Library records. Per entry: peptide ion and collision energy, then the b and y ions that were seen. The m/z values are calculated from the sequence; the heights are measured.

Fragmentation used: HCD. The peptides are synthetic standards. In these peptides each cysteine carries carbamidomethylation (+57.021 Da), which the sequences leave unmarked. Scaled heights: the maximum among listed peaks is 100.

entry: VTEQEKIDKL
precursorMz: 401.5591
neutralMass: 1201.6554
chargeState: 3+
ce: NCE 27
mass_to_charge: [132.102,201.123,260.197,375.224,437.256,488.308,501.777,552.301,616.403,745.445,873.504]
I: [11,9,9,6,7,6,21,100,5,10,13]
label: ["y1","b2","y2","y3","y7++","y4","y8++","y9++","y5","y6","y7"]

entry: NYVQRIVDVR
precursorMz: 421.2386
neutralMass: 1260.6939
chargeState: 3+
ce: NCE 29
mass_to_charge: [175.119,274.187,278.114,377.182,379.238,389.214,443.267,488.283,492.801,574.333,601.367]
I: [14,86,7,2,10,19,80,14,100,25,7]
label: ["y1","y2","b2","b3","y6++","y3","y7++","y4","y8++","y9++","y5"]

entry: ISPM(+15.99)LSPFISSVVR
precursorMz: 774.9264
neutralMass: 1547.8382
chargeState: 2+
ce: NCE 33
mass_to_charge: [175.119,201.123,274.187,445.212,452.766,460.288,496.282,547.320,558.296,626.342,645.328,660.404,674.868,718.384,807.472,904.525,991.557,1104.641,1251.677,1348.729]
I: [6,3,2,28,3,2,2,11,2,2,2,5,83,4,4,100,50,37,5,3]
label: ["y1","b2","y2","b4","y8++","y4","y9++","y5","b5","y11++","b6","y6","y12++","y13++","y7","y8","y9","y10","y11","y12"]

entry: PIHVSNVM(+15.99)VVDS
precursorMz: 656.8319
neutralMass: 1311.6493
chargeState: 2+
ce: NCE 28
mass_to_charge: [106.050,221.077,320.145,348.203,374.211,419.214,447.271,447.729,497.263,534.303,546.797,566.249,604.311,648.346,747.415,894.450,993.519,1092.587]
I: [1,12,5,3,10,2,4,100,40,2,4,1,6,4,13,25,22,5]
label: ["y1","y2","y3","b3","b7++","y4","b4","b8++","b9++","b5","b10++","y5","b11++","b6","b7","b8","b9","b10"]

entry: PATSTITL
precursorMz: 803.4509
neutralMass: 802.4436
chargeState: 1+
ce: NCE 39
mass_to_charge: [169.097,233.150,270.145,346.234,357.177,458.225,571.309,672.356]
I: [68,14,100,1,21,30,7,3]
label: ["b2","y2","b3","y3","b4","b5","b6","b7"]

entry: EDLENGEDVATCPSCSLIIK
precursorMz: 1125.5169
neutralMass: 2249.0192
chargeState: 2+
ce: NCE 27
mass_to_charge: [147.113,245.077,260.197,358.161,373.281,486.365,487.203,601.246,787.310,820.460,902.337,917.512,1001.406,1077.543,1178.591,1249.628,1333.521,1348.696,1463.723]
I: [18,18,25,12,19,6,14,7,7,6,21,100,20,42,50,75,7,10,16]
label: ["y1","b2","y2","b3","y3","y4","b4","b5","b7","y7","b8","y8","b9","y9","y10","y11","b12","y12","y13"]

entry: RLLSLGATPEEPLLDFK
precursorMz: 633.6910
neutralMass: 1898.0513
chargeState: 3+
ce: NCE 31
mass_to_charge: [147.113,294.181,320.711,356.229,366.718,383.277,406.753,409.208,470.309,522.292,544.287,583.393,594.811,635.376,640.414,711.451,732.429,812.499,861.472,990.514,1038.594,1087.567,1167.637,1188.615]
I: [10,42,8,5,8,6,14,14,12,14,69,15,5,6,64,100,74,83,25,23,7,81,4,2]
label: ["y1","y2","b6++","b7++","y6++","b3","b8++","y3","b4","y4","y9++","b5","y10++","y5","b6","b7","y6","b8","y7","y8","b10","y9","b11","y10"]

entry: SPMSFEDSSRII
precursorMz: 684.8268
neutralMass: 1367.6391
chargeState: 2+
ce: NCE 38
mass_to_charge: [132.102,185.092,316.133,403.165,488.319,575.351,690.378,819.421,966.489,1053.521,1184.562,1281.614]
I: [4,39,15,9,8,51,39,31,45,100,50,6]
label: ["y1","b2","b3","b4","y4","y5","y6","y7","y8","y9","y10","y11"]

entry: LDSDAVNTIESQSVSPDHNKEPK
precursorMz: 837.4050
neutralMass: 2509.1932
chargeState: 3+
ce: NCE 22
mass_to_charge: [229.118,502.214,601.283,791.379,847.921,898.445,955.466,1005.000,1040.519,1098.032,1141.548,1199.062]
I: [30,10,20,10,20,10,100,60,30,10,70,30]
label: ["b2","b5","b6","y14++","y15++","y16++","y17++","y18++","y19++","y20++","y21++","y22++"]